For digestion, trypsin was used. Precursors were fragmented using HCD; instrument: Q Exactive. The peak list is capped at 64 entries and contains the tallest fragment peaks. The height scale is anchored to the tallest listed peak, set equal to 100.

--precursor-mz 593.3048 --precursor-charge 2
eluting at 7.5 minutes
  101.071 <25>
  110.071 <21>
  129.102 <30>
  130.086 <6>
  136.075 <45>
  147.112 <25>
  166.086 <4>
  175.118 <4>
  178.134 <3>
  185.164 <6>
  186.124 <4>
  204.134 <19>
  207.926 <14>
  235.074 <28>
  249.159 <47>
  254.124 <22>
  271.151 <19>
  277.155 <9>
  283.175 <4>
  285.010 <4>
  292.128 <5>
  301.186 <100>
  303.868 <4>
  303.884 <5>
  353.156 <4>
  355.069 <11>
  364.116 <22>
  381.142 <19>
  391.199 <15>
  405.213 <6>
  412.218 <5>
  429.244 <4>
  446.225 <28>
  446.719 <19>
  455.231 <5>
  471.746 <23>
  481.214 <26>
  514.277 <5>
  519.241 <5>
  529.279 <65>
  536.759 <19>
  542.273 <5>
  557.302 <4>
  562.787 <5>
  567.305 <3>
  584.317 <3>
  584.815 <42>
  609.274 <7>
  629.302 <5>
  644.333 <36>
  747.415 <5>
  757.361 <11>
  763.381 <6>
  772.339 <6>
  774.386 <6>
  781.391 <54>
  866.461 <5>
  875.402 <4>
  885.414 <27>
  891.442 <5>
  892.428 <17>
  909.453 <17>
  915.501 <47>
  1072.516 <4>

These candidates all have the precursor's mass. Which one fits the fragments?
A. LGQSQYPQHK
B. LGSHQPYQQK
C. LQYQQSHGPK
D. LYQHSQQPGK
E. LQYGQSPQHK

Candidate D. Ion matches (b and y): 4 for A, 3 for B, 8 for C, 18 for D and 7 for E.

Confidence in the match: confident
Assignments: 147.112 y1, 204.134 y2, 301.186 y3, 429.244 y4, 557.302 y5, 644.333 y6, 781.391 y7, 391.199 y7(2+), 909.453 y8, 455.231 y8(2+), 1072.516 y9, 536.759 y9(2+), 277.155 b2, 405.213 b3, 542.273 b4, 629.302 b5, 757.361 b6, 885.414 b7, 129.102 y1-H2O, 130.086 y1-NH3, 186.124 y2-H2O, 283.175 y3-H2O, 412.218 y4-NH3, 763.381 y7-H2O, 891.442 y8-H2O, 892.428 y8-NH3, 446.225 y8-H2O(2+), 446.719 y8-NH3(2+), 249.159 a2, 514.277 a4, 292.128 internal-YQ, 353.156 internal-QHS, 481.214 internal-QHSQ, 101.071 Q immonium, 110.071 H immonium, 136.075 Y immonium